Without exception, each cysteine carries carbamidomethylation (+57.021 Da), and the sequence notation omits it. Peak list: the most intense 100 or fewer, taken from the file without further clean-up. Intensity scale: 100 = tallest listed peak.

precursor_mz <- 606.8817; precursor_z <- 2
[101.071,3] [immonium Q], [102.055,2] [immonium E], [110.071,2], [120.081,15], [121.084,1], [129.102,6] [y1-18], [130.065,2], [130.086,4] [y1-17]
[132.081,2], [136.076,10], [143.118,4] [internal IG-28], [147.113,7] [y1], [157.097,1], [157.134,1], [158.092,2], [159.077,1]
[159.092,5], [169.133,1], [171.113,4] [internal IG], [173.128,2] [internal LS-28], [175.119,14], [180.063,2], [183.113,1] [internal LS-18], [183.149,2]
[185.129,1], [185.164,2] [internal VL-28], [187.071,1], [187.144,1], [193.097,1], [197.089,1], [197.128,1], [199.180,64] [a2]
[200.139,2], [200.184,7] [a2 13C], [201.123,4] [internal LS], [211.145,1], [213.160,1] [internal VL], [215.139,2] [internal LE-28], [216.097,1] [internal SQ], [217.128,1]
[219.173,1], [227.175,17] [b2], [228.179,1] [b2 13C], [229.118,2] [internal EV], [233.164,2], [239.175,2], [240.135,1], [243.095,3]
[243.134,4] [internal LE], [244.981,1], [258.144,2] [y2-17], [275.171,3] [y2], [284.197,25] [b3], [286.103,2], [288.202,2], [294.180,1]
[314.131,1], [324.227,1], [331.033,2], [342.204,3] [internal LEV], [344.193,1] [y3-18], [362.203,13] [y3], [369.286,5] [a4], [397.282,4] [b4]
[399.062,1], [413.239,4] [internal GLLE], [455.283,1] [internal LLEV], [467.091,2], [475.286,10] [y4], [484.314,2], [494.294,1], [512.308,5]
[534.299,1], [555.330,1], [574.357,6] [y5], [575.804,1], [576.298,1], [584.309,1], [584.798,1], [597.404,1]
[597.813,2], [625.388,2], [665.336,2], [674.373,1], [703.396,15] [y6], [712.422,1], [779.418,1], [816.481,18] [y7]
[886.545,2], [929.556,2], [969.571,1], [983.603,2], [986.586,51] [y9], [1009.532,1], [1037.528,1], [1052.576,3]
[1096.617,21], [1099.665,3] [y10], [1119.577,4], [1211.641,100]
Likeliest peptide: LIGLLEVLSQK
Certainty: near certain
Mods: none; Monoisotopic mass: 1211.7489 Da; Error: -0.1 ppm; Cleavages seen: 10 of 10; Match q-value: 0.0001; From protein: Filamin-C isoform X1 (flncb, A0AC58J9J5); Position in protein: 79-89; Measured neutral mass: 1211.749 Da; Order taken from the database: none

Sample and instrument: Source organism: Danio rerio. Enzyme: trypsin. The instrument used was Q Exactive. Peaks come from MaxQuant's processed lists, in which most multiply charged fragments are given as 1+.